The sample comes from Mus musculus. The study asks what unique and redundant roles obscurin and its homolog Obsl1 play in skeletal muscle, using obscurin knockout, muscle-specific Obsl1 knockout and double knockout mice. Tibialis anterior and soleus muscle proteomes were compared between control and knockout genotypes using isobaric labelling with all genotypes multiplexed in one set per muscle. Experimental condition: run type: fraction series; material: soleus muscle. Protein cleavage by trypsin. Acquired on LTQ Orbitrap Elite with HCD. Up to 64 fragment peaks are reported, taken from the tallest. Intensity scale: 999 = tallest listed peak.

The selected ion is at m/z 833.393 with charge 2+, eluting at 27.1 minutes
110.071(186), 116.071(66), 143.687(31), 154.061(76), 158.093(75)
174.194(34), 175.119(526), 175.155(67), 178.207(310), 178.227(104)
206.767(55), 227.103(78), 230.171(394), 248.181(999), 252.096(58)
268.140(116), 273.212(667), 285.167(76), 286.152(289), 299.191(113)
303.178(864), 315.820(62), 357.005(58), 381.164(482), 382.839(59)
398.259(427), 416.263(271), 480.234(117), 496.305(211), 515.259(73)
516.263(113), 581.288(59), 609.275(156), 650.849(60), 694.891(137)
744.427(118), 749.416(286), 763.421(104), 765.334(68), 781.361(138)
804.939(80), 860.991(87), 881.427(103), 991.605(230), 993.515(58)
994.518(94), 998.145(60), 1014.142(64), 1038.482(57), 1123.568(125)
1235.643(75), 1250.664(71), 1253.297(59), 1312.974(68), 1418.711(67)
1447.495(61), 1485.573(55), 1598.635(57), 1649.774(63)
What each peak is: 110.071 -> Imm-H | 158.093 -> y_1-NH3 | 175.119 -> y_1 | 230.171 -> intact tag | 285.167 -> y_2-H2O | 286.152 -> y_2-NH3 | 303.178 -> y_2 | 381.164 -> b_1 | 480.234 -> b_2 | 515.259 -> y_4-CH4SO | 609.275 -> b_3 | 781.361 -> y_6-CH4SO | 993.515 -> y_8-CH4SO
Best match: (+229.16)-C(+47.98)VELVHEEM(+15.99)QR (moderate, 80%); (+229.16)-C(+47.98)VELVH(+15.99)EEMQR (very weak, 5%)
Organism: Mus musculus
Measured neutral mass: 1664.771 Da